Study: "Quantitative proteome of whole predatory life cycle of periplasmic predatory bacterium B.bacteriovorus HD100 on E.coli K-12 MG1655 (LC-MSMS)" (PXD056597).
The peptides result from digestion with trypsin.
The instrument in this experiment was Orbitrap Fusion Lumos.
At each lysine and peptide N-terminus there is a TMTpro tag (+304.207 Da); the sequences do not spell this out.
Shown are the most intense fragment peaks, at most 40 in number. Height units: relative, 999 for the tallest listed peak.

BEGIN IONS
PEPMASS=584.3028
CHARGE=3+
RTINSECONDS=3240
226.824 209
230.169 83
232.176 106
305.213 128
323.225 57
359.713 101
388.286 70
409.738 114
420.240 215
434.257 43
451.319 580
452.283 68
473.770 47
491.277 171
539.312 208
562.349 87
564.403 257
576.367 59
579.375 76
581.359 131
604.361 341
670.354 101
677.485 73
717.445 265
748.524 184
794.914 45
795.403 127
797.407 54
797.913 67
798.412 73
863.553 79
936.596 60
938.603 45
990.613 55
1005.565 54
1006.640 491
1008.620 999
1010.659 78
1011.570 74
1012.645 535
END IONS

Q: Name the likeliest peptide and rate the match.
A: FSMQDSGDQK (0.99)

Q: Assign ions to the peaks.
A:
305.21,tag ion
451.32,y(1)
452.28,b(1)
539.31,b(2)
562.35,y(2)-NH3
579.38,y(2)
670.35,b(3)
798.41,b(4)

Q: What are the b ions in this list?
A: b1, b2, b3 and b4.

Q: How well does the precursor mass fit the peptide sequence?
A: m/z calculated: 584.3024. Resulting error: +0.7 ppm.

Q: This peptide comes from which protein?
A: Orotidine 5'-phosphate decarboxylase (pyrF, Q6MIZ8), residues 187 to 196.